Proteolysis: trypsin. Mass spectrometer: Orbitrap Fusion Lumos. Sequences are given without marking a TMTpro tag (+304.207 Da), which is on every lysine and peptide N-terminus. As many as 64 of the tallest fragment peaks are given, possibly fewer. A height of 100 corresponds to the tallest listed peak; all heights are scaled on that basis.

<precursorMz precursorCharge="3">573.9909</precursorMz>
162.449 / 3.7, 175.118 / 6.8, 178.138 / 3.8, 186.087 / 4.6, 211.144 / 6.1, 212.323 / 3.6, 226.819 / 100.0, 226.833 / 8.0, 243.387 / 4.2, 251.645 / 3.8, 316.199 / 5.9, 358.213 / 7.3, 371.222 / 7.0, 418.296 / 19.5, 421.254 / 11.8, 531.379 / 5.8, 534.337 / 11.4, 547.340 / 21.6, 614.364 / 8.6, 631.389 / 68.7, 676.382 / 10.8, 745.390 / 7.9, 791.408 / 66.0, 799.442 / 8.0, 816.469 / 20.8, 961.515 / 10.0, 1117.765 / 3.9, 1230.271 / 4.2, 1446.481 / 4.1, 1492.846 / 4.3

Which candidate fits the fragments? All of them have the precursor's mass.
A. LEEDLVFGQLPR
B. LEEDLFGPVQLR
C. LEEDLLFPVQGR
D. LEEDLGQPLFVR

The answer is D.

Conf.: 0.99
Fragment matches:
y1 175.118
internal GQ 186.087
internal PL 211.144
y5++ 316.199
internal PLF 358.213
b1 418.296
y3 421.254
y4 534.337
b2 547.340
y5-NH3 614.364
y5 631.389
b3 676.382
b4 791.408
y7-NH3 799.442
y7 816.469
b6 961.515